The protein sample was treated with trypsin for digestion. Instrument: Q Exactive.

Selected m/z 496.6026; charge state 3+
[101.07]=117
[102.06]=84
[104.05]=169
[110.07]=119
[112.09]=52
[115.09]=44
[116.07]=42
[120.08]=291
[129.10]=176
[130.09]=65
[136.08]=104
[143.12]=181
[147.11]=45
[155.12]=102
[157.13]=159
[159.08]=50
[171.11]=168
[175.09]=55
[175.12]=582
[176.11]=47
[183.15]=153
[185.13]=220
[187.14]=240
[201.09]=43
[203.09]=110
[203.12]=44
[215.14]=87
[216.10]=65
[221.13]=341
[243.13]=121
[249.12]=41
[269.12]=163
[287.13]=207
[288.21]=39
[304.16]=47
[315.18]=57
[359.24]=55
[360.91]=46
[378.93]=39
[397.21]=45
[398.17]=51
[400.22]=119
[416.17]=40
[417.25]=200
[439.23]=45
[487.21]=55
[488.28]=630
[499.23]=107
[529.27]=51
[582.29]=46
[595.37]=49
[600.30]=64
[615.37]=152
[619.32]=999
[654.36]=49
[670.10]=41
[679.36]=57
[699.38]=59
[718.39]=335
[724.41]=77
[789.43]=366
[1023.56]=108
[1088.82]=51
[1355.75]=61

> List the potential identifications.
#1 IAESAGAVAVMALER [very high]

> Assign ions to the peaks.
619.32 y5+
488.28 y4+
175.12 y1+
789.43 y7+
718.39 y6+
185.13 b2+
287.13 y2-NH3+
417.25 y3+
143.12 int. AV-CO
104.05 imm. M
171.11 int. AV
157.13 a2+
243.13 int. LE
400.22 y3-NH3+
203.09 int. MA
215.14 int. LE-CO
102.06 imm. E
216.10 int. SAG
600.30 b7+
699.38 b8+
175.09 int. MA-CO
112.09 imm. R-NH3
529.27 b6+
159.08 int. SA
304.16 y2+
582.29 b7-H2O+
201.09 int. AE

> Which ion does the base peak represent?
Identity of m/z 619.32: y5+ - the last 5 residues (MALER), charge 1+.